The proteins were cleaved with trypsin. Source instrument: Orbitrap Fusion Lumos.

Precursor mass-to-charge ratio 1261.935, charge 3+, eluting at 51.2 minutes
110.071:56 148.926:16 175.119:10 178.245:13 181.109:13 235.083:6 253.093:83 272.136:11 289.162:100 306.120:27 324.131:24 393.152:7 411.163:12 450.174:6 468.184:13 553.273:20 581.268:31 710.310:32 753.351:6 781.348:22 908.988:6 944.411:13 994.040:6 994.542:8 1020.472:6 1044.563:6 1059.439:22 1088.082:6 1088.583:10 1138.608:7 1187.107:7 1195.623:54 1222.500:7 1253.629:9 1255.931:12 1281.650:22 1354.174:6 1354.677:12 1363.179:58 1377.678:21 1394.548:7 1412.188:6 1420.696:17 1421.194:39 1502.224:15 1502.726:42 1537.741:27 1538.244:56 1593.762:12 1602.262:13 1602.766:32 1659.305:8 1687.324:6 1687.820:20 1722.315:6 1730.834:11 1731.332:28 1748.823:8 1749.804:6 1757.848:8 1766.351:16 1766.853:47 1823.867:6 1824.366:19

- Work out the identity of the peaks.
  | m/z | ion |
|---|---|
| 175.12 | y1 +R |
| 289.16 | y2 +N |
| 1020.47 | y10 |
| 1377.68 | y13 +PFL |
| 908.99 | y17++ |
| 994.04 | y19++ +GL |
| 1044.56 | y20++ +T |
| 1088.08 | y21++ +S |
| 1138.61 | y22++ +T |
| 1195.62 | y23++ +N |
| 1281.65 | y25++ +GD |
| 1363.18 | y26++ +Y |
| 1420.70 | y27++ +D |
| 1502.22 | y28++ +Y |
| 1537.74 | y29++ +A |
| 1602.26 | y30++ +E |
| 1687.32 | y32++ +GL |
| 1730.83 | y33++ +S |
| 1766.35 | y34++ +A |
| 1823.87 | y35++ +D |
| 253.09 | b2 +HD |
| 324.13 | b3 +A |
| 411.16 | b4 +S |
| 468.18 | b5 +G |
| 581.27 | b6 +L |
| 710.31 | b7 +E |
| 781.35 | b8 +A |
| 944.41 | b9 +Y |
| 1059.44 | b10 +D |
| 1222.50 | b11 +Y |
| 1394.55 | b13 +GD |
| 272.14 | y2-NH3 |
| 1187.11 | y23-NH3++ |
| 1354.17 | y26-H2O++ |
| 1354.68 | y26-NH3++ |
| 1412.19 | y27-NH3++ |
| 1593.76 | y30-NH3++ |
| 1722.32 | y33-NH3++ |
| 1757.85 | y34-NH3++ |
| 235.08 | b2-H2O |
| 306.12 | b3-H2O |
| 393.15 | b4-H2O |
| 450.17 | b5-H2O |
| 553.27 | a6 |
| 753.35 | a8 |
| 1255.93 | prec-H2O+++ |
| 110.07 | imm(H) |
| 994.54 | y19++ isotope |
| 1088.58 | y21++ isotope |
| 1421.19 | y27++ isotope |
| 1502.73 | y28++ isotope |
| 1538.24 | y29++ isotope |
| 1602.77 | y30++ isotope |
| 1687.82 | y32++ isotope |
| 1731.33 | y33++ isotope |
| 1766.85 | y34++ isotope |
| 1824.37 | y35++ isotope |

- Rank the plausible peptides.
  HDASGLEAYDYGDNTSTGLGLLRPFLSGSNALSDNR [near certain, 99%]

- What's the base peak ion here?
  For m/z 289.162, the assignment is y2: the last 2 residues (NR), charge 1+.

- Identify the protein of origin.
  SusC/RagA family protein (CLI71_09515, A0A2A6EE41), residues 459 to 494; number of other genes with the same peptide: 1.